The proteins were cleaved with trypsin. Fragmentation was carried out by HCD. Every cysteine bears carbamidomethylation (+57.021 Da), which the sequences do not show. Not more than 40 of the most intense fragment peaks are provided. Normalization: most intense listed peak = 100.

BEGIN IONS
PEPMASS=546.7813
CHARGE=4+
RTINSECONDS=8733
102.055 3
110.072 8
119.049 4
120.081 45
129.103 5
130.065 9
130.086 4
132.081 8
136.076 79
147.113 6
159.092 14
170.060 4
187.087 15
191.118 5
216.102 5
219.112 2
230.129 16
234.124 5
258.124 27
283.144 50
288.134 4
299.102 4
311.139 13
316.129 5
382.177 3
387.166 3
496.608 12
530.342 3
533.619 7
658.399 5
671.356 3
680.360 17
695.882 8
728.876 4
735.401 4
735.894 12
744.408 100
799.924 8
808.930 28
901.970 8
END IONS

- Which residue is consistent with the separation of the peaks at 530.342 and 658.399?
  The gap comes to 128.057. The residue that fits is glutamine (Q), residue mass 128.059.

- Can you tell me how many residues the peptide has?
  Its length is 17 residues.

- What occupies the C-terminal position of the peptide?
  Lysine, written K.

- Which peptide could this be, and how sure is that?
    YFAWEPSFRDQVQNLRK, probability 99%

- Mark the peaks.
  744.408  y12^2
136.076  immonium Y
283.144  a2
120.081  immonium F
808.930  y13^2
258.124  internal-AW
230.129  internal-AW-CO
159.092  immonium W
311.139  b2
496.608  y12^3
735.894  y12-NH3^2
799.924  y13-H2O^2
901.970  y14^2
695.882  y11^2
147.113  y1
129.103  y1-H2O
316.129  internal-WE
191.118  internal-FA-CO
658.399  y5
735.401  y12-H2O^2
288.134  internal-WE-CO
130.086  y1-NH3
530.342  y4
382.177  b3
387.166  internal-AWE
102.055  immonium E
219.112  internal-FA